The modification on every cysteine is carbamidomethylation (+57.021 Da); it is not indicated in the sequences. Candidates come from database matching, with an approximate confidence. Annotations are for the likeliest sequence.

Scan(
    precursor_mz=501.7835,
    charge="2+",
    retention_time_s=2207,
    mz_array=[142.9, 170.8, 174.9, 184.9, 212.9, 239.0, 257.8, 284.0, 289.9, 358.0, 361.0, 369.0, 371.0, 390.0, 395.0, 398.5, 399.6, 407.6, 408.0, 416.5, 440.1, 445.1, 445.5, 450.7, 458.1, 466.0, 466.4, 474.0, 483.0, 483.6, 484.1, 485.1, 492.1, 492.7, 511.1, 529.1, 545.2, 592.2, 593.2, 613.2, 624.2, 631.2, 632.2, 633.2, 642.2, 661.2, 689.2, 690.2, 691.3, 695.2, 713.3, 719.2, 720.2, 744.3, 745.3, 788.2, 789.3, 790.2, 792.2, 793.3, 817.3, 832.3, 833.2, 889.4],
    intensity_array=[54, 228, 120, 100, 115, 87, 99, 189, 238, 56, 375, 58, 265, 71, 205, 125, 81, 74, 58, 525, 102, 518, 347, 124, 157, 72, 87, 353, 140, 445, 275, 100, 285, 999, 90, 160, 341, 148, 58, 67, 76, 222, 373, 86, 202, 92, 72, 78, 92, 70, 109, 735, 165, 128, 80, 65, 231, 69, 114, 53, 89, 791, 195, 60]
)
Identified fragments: 492.7 (p-H2O++); 832.3 (y8); 719.2 (y7); 416.5 (y8++); 361.0 (y3); 632.2 (y6); 474.0 (y4); 545.2 (y5); 371.0 (b4); 289.9 (y2); 170.8 (b2); 642.2 (b7); 833.2 (y8 iso1); 284.0 (b3); 720.2 (y7 iso1); 529.1 (b6); 458.1 (b5); 174.9 (y1); 713.3 (b8); 440.1 (b5-H2O); 511.1 (b6-H2O); 633.2 (y6 iso1); 624.2 (b7-H2O); 407.6 (y8-H2O++); 466.0 (y9++); 695.2 (b8-H2O); 142.9 (a2)
Proposed sequence: AVLSSALADR (confidence 99%)
Elemental formula: C42H75N13O15
Calculated mass: 1001.5506 Da
Precursor mass error: +1.9 ppm
Matched intensity: 58%
Bond coverage: 9 of 9
Protein: DAK2 domain-containing protein (HLI17_13610, A0A7Y2W5J2)
Location: 273-282
Residues the ladder does not order: none

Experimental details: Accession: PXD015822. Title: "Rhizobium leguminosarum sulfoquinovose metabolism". Organism of origin: Rhizobium cf. leguminosarum. Recorded for this sample: material: whole cell lysate; treatment: sulfoquinovose. Digestion was done with trypsin. Spectra were acquired by CID fragmentation; the instrument was LTQ Orbitrap Elite. Expect fragment mass errors of up to 0.5 m/z.